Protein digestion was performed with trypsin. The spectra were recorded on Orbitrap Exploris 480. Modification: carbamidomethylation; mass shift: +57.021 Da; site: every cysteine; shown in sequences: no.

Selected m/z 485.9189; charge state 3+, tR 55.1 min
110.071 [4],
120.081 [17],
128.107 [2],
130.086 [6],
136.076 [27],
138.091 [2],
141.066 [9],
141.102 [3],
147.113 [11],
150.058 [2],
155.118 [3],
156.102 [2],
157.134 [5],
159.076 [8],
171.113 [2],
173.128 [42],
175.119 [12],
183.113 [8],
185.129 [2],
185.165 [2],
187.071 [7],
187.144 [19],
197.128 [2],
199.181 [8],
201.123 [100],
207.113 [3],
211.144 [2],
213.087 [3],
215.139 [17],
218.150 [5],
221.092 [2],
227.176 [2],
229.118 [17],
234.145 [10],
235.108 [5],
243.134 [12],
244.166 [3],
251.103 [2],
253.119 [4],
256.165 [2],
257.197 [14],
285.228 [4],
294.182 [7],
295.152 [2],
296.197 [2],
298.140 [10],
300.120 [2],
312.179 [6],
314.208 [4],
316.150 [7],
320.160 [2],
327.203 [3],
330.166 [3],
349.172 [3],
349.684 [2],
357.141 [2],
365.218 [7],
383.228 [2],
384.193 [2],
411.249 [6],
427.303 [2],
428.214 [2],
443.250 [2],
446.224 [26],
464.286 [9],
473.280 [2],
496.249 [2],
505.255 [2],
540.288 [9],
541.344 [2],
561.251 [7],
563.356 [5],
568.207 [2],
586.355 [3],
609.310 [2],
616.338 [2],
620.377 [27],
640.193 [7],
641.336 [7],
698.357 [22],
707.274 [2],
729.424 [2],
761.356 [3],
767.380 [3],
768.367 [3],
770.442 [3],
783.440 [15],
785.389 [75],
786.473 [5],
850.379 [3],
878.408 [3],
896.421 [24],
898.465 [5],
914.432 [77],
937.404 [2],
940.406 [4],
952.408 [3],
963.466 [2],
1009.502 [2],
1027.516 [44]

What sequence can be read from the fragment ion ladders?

Since the precursor at m/z 485.9189 has charge 3+, its neutral mass is 1454.735 Da.

We read the y series from the C-terminus, starting from water plus a proton (19.018):
y1 175.119: +156.101 = R
y2 312.179: +137.060 = H
y3 411.249: +99.070 = V
y4 540.288: +129.039 = E
y5 641.336: +101.048 = T
y6 698.357: +57.021 = G
y7 785.389: +87.032 = S
y8 914.432: +129.043 = E
y9 1027.516: +113.084 = L/I
Step from the last y ion to MH+: 428.23 = a gap (residues unknown)

b ladder, read from the N-terminal end, beginning with a proton (1.007):
b2 229.118: +228.111 = maybe D + L/I, or E + V, or M + P; order not shown
b3 316.150: +87.032 = S

Joining the ladders at b 316.150 and y 1027.516: 113.08 = L/I

From these steps alone: [228.111 Da]SLLESGTEVHR. Read L as L or I.

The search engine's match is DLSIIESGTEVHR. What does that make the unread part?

228.111 Da is DL, whose residues add up to 228.111.
Total: 1454.737 Da calculated, 1454.735 Da from the precursor.

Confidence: high, 99%
Fragment annotation: 175.119 [y1+], 312.179 [y2+], 411.249 [y3+], 540.288 [y4+], 641.336 [y5+], 698.357 [y6+], 349.684 [y6++], 785.389 [y7+], 914.432 [y8+], 1027.516 [y9+], 229.118 [b2+], 316.150 [b3+], 295.152 [y2-NH3+], 767.380 [y7-H2O+], 768.367 [y7-NH3+], 384.193 [y7-H2O++], 896.421 [y8-H2O+], 1009.502 [y9-H2O+], 505.255 [y9-H2O++], 298.140 [b3-H2O+], 201.123 [a2+], 141.066 [internal GT-H2O], 159.076 [internal GT], 199.181 [internal II-CO], 215.139 [internal IE-CO], 227.176 [internal II], 243.134 [internal IE], 296.197 [internal LSI-H2O], 314.208 [internal LSI], 330.166 [internal IES], 443.250 [internal SIIE], 110.071 [imm. H]